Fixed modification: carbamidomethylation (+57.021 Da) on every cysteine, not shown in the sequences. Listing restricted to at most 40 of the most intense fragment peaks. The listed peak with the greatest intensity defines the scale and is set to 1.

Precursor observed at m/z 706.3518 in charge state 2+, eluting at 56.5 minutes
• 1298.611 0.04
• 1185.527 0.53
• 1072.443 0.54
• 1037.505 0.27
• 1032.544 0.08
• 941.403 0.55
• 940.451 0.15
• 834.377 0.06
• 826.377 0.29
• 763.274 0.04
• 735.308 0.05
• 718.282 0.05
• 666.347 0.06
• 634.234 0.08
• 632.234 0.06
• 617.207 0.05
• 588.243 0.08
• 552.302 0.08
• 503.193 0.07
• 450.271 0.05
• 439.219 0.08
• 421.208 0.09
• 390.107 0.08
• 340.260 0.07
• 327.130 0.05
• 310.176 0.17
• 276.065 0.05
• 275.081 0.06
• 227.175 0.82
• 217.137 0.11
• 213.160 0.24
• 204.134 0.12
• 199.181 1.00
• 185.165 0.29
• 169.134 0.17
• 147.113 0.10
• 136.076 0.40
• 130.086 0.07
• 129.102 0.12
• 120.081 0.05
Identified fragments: 147.113 = y1; 310.176 = y2; 439.219 = y3; 552.302 = y4; 666.347 = y5; 826.377 = y6; 941.403 = y7; 1072.443 = y8; 1185.527 = y9; 1298.611 = y10; 227.175 = b2; 340.260 = b3; 129.102 = y1-H2O; 130.086 = y1-NH3; 421.208 = y3-H2O; 199.181 = a2; 275.081 = internal-CN; 276.065 = internal-DC; 390.107 = internal-DCN; 503.193 = internal-DCNL; 136.076 = Imm-Y
Match: ILLMDCNLEYK, high
PTMs: only the fixed ones
Backbone bonds with an ion: 10 of 10
Protein: T-complex protein 1 subunit gamma (A0A3Q0KEY1)
Precursor neutral mass: 1410.689 Da
Order not shown by the fragments: none

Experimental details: Organism(s): Schistosoma mansoni. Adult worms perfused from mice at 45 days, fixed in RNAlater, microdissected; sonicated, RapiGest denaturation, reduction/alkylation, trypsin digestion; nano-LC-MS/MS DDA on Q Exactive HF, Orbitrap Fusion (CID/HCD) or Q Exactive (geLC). Conditions of this sample: material: esophageal fragment; time: adult, 45 days after mouse infection. Protein digestion was performed with trypsin.